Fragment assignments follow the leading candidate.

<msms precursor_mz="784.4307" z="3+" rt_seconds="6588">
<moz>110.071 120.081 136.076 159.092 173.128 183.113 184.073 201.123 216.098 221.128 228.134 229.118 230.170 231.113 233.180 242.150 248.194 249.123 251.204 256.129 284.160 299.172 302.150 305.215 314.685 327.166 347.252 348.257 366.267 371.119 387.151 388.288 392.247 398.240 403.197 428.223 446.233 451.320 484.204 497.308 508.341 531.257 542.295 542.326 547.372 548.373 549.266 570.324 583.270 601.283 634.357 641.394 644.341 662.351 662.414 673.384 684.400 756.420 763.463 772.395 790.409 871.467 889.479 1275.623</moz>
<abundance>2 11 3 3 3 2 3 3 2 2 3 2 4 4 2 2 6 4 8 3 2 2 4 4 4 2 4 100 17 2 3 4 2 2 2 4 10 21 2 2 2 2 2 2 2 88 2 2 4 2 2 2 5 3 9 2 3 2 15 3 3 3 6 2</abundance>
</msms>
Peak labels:
548.373	y2
451.320	y1
763.463	y4
120.081	imm(F)
662.414	y3
889.479	b9
644.341	b7-H2O
305.215	intact tag
231.113	b2-H2O
302.150	b3-H2O
249.123	b2
173.128	int TV-CO
201.123	int TV
871.467	b9-H2O
662.351	b7
228.134	int QV
772.395	b8-H2O
790.409	b8
387.151	int VGDD
221.128	a2
398.240	int GIQV
549.266	b6
531.257	b6-H2O
299.172	int GIQ
183.113	int TV-H2O
403.197	b4-H2O
242.150	int IQ
216.098	int TN
229.118	int DL
634.357	a7
1275.623	b13
Peptide: FTATAGIQVVGDDLTVTNPK[TMTpro], probability 99%
Modifications: a TMTpro tag on K20
Calculated monoisotopic mass: 2350.2705 Da
Measured neutral mass: 2350.270 Da

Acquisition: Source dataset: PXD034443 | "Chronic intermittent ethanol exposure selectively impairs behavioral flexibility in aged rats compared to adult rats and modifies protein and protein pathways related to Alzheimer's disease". The sample analysed here came from Rattus norvegicus. Experimental condition: material: hippocampus; time: young adult (8 weeks old at start); tmt mix: ethanol gavage and water gavage rats; fraction: 21. The peptides result from digestion with trypsin. Instrument used: Q Exactive HF.